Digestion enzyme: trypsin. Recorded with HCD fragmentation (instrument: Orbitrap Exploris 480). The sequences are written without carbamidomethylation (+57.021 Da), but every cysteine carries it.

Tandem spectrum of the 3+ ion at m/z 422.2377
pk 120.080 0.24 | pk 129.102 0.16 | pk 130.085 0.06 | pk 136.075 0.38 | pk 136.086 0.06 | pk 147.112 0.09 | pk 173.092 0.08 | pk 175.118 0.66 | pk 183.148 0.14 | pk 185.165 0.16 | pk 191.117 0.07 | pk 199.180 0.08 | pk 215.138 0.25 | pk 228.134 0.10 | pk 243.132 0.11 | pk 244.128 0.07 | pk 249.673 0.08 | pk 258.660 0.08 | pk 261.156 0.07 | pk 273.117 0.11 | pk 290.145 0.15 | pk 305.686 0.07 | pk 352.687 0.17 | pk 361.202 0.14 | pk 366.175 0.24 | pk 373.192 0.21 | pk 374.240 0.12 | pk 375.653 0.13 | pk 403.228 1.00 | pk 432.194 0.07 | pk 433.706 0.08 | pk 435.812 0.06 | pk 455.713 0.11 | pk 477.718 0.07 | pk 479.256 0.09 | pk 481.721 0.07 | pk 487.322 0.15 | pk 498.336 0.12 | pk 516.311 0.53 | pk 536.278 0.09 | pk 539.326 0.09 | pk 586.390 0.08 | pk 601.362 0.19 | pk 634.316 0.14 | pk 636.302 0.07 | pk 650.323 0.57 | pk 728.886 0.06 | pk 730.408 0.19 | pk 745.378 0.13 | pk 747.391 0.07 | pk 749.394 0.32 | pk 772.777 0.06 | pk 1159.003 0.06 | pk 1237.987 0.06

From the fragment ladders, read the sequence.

Precursor: m/z 422.2377; charge: 3+; neutral mass: 1263.691 Da.

y ions in order from the C-terminus, measured from water plus a proton (19.018):
y1 175.118: +156.100 = R
y2 290.145: +115.027 = D
y3 403.228: +113.083 = L/I
y4 516.311: +113.083 = L/I
Spacing between the final y ion and MH+: 748.39 = a gap (residues unknown)

b series | from N-terminus | start H+ (1.007):
b(n) 366.175: +365.168 = a gap (residues unknown)
b(n) 479.256: +113.081 = L/I
b(n) 536.278: +57.022 = G
b(n) 650.323: +114.045 = N
b(n) 749.394: +99.071 = V

Result: [gap 365.168]LGNVLLDR, incomplete where a mass is shown. Any L could be I.

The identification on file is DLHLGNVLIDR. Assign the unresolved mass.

DLH accounts for the 365.168 gap (calc. 365.170).
Total: 1263.694 Da calculated, 1263.691 Da from the precursor.

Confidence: 99%
Assigned peaks:
175.118 y1
258.660 y4^2
273.117 y2-NH3
290.145 y2
366.175 b3
403.228 y3
479.256 b4
516.311 y4
536.278 b5
650.323 b6
749.394 b7